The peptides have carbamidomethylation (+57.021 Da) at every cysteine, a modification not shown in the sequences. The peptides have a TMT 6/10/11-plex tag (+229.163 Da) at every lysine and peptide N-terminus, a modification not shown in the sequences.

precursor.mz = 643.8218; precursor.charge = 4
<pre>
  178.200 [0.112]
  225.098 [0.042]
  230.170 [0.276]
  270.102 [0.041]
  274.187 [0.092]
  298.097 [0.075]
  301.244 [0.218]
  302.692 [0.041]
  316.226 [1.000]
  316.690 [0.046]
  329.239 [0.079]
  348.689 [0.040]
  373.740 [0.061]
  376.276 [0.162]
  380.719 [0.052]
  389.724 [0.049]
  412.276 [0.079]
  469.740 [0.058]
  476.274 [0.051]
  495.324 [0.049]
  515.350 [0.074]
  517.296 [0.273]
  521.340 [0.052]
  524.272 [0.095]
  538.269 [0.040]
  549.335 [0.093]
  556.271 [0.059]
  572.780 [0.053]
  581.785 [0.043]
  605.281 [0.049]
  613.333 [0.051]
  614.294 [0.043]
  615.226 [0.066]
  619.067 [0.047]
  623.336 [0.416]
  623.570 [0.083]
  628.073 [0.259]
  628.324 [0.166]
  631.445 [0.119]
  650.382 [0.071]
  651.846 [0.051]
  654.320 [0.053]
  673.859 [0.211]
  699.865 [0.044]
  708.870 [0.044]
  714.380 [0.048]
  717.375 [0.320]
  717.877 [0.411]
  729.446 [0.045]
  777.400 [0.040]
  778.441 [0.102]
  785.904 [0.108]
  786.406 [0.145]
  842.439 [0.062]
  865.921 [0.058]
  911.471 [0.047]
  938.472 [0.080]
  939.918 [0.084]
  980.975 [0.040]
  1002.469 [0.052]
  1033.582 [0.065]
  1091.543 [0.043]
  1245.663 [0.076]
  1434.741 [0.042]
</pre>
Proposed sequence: VM(ox)HTQCHSTPDSAEDVRK, probability 99%
Modifications: oxidation on M2
Elemental formula: C100[13C]8H176N30[15N]2O36S2
Monoisotopic mass: 2571.2576 Da
Precursor mass error: +0.2 ppm
Explained intensity: 73%
Backbone bonds with an ion: 13 of 17
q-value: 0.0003
Assigned peaks:
316.23 → y(3)²⁺
623.34 → y(9)²⁺
717.88 → y(11)²⁺ isotope
717.38 → y(11)²⁺
230.17 → intact tag
517.30 → y(7)²⁺
301.24 → a(1)
673.86 → y(10)²⁺
376.28 → y(1)
786.41 → y(12)²⁺ isotope
631.45 → y(3)
785.90 → y(12)²⁺
778.44 → b(5)-CH4SO
524.27 → y(12)³⁺
549.34 → b(3)-CH4SO
938.47 → b(6)-CH4SO
329.24 → b(1)
412.28 → b(2)-CH4SO
1245.66 → y(9)
298.10 → internal CH
515.35 → y(2)-NH3
650.38 → b(4)-CH4SO
615.23 → internal PDSAED
1033.58 → y(7)
842.44 → b(5)
373.74 → y(4)²⁺
865.92 → y(13)²⁺
1002.47 → b(6)
613.33 → b(3)
476.27 → b(2)
714.38 → b(4)
729.45 → y(4)-NH3
225.10 → internal HS
270.10 → internal CH-CO
348.69 → b(4)-H2O²⁺

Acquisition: The sample is from Mus musculus. Conditions of this sample: run type: fraction series; material: liver; genotype: Hlcs floxed; time: 24 h fasted; tmt mix: eGFP-injected control and iCre-injected Hlcs liver knockout; fraction: 18. The enzyme used for digestion was trypsin. Acquired on Orbitrap Fusion Lumos with HCD.